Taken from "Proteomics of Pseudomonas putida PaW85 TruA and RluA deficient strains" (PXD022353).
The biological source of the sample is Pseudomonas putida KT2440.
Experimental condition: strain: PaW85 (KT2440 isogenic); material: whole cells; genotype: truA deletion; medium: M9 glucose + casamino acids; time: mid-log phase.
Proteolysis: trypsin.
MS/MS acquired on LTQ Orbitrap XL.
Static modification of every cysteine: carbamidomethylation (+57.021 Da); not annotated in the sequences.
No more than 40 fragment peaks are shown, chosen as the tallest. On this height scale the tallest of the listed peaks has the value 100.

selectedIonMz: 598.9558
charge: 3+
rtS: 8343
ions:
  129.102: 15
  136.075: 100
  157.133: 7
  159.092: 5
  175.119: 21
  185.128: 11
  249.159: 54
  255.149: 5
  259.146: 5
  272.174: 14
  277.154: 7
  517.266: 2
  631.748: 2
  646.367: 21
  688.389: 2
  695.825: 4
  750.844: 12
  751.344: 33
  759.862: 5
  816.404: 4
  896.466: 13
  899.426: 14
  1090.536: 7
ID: YLQDNAGHSSTWFIR (0.99)
Mods: none
Elemental formula: C81H115N23O24
Precursor error: -1.6 ppm
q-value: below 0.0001
Protein match: Peptidase (PP_4610, Q88E58)
Location: 65-79
Organism: Pseudomonas putida
Neutral mass: 1793.846 Da
Assignments: 136.075 is Y immonium, 159.092 is W immonium, 175.119 is y1, 249.159 is a2, 259.146 is b2-H2O, 277.154 is b2, 517.266 is y8++, 695.825 is y12++, 750.844 is y13-H2O++, 751.344 is y13-NH3++, 759.862 is y13++, 816.404 is y14++, 896.466 is y7, 1090.536 is y9